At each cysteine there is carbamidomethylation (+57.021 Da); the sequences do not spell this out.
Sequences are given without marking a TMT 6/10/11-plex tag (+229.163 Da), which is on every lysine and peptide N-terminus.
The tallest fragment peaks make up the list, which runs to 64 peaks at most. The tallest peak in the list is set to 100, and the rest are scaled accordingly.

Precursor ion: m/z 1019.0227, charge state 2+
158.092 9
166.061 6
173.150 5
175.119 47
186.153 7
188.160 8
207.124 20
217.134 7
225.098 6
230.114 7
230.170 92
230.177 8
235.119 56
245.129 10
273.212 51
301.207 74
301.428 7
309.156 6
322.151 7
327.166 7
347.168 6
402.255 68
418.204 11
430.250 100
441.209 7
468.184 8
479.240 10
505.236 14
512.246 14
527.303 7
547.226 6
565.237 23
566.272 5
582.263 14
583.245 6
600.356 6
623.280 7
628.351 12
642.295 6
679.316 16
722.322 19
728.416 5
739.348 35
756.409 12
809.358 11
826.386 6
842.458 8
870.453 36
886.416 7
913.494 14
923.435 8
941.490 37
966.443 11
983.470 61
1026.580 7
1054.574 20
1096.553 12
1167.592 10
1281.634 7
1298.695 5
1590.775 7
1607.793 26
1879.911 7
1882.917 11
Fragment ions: 175.119 y1; 347.168 y3; 418.204 y4; 505.236 y5; 642.295 y6; 739.348 y7; 886.416 y8; 983.470 y9; 1096.553 y10; 1167.592 y11; 1281.634 y12; 1607.793 y15; 301.207 b1; 430.250 b2; 527.303 b3; 628.351 b4; 756.409 b5; 870.453 b6; 941.490 b7; 1054.574 b8; 1298.695 b10; 158.092 y1-NH3; 722.322 y7-NH3; 966.443 y9-NH3; 1590.775 y15-NH3; 273.212 a1; 402.255 a2; 600.356 a4; 728.416 a5; 842.458 a6; 913.494 a7; 1026.580 a8; 207.124 int(PH-CO); 217.134 int(PF-CO); 225.098 int(HS); 230.114 int(TQ); 235.119 int(PH); 245.129 int(PF); 309.156 int(PTQ-H2O); 322.151 int(PHS); 327.166 int(PTQ); 441.209 int(PTQN); 479.240 int(PFPH); 512.246 int(PTQNA); 565.237 int(PHSAGD); 566.272 int(PFPHS); 230.170 intact tag
Sequence: AEPTQNALPFPHSAGDR
Match confidence: 0.99
Modifications: only the fixed ones
Molecular formula: C86[13C]4H138N25[15N]O28
Theoretical neutral mass: 2036.0278 Da
Error: +1.5 ppm
Explained intensity: 88%
Backbone bonds with an ion: 15 of 16
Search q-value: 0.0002
Protein: Homer protein homolog 1 (Homer1, Q9Z2Y3)
Residues: 164-180
Protein's organism: Mus musculus
Order taken from the database: G15-D16

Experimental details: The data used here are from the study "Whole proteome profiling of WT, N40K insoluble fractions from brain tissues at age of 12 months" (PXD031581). Taxon: Mus musculus. Sample details: run type: fraction series; material: hippocampus; time: 12 months of age; extract: RIPA-insoluble fraction (8 M urea, 2% SDS); tmt mix: wild type and N40K transgenic; fraction: 35. The proteins were cleaved with trypsin. Acquisition: HCD on Q Exactive HF.